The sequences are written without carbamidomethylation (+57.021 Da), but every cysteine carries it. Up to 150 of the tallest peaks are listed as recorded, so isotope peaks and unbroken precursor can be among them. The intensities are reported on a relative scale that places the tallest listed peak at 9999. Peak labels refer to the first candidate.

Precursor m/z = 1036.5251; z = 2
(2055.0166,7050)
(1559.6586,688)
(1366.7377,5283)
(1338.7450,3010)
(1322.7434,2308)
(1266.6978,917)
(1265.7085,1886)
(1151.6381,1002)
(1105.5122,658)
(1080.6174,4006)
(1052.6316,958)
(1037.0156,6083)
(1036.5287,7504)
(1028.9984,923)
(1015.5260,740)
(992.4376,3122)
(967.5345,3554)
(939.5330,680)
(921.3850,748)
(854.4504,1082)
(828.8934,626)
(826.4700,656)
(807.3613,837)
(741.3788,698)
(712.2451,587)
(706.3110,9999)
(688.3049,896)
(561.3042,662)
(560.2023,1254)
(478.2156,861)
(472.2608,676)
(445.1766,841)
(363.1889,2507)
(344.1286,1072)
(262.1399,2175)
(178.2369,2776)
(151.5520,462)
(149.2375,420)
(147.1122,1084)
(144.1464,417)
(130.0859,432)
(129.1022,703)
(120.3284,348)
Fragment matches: 147.1122 = y1, 262.1399 = y2, 363.1889 = y3, 478.2156 = y4, 706.3110 = y6, 807.3613 = y7, 921.3850 = y8, 992.4376 = y9, 1105.5122 = y10, 854.4504 = b7, 967.5345 = b8, 1080.6174 = b9, 1151.6381 = b10, 1265.7085 = b11, 1366.7377 = b12, 129.1022 = y1-18, 130.0859 = y1-17, 688.3049 = y6-18, 939.5330 = a8, 1338.7450 = a12, 1036.5287 = parent(2+), 344.1286 = internal PMD, 445.1766 = internal TPMD, 560.2023 = internal PMDTD
Top candidate: [Carbamyl]-RIENANILIANTPMDTDK
Posterior probability: 0.40
Lower-ranked matches: [Carbamyl]-RLENANILIANTPMDTDK 0.40
Neutral mass: 2071.036 Da

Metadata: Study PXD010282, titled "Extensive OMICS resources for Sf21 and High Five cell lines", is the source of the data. Species in the dataset: Spodoptera frugiperda and Trichoplusia ni. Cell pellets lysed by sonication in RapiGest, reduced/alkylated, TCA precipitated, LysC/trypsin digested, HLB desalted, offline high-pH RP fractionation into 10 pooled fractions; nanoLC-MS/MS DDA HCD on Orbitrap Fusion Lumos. The sample: strain: High Five; material: cells; extract: tryptic peptides, high pH reversed-phase prefractionated; method: MaxQuant Andromeda peak list, HCD FTMS. Protein digestion was performed with trypsin. Fragments with a clear isotope pattern were recalculated as singly charged ions.